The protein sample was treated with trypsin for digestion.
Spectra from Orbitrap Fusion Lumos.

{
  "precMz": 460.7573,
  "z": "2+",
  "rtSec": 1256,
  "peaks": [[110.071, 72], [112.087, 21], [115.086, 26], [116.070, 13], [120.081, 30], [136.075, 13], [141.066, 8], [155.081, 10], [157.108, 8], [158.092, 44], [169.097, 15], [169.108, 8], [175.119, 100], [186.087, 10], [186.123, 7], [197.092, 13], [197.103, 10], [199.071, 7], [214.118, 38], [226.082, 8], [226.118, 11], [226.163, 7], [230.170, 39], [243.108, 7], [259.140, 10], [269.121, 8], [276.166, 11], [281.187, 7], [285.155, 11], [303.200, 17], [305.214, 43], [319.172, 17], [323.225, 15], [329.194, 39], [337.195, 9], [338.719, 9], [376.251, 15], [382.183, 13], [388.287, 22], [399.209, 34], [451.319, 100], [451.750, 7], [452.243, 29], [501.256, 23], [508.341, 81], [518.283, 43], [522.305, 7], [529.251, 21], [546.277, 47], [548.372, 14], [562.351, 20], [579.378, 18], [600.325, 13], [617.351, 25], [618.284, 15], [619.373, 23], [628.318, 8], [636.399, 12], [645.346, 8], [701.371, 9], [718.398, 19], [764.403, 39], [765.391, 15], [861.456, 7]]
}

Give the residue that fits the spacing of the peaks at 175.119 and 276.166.
The separation is 101.047, consistent with threonine (T) at residue mass 101.048.

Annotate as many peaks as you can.
112.087: imm R-NH3
120.081: imm F
157.108: y1-H2O+
158.092: y1-NH3+
175.119: y1+
197.103: b2-NH3+
243.108: internal-GAN
259.140: y2-NH3+
276.166: y2+
382.183: b4-NH3+
399.209: b4+
451.750: precursor-H2O++
452.243: precursor-NH3++
518.283: a5+
522.305: y4+
529.251: b5-NH3+
546.277: b5+
617.351: a6+
628.318: b6-NH3+
645.346: b6+
764.403: y7+

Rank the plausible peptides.
RGANFVTR
Confidence in the match: 99%

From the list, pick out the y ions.
y1, y2, y4 and y7.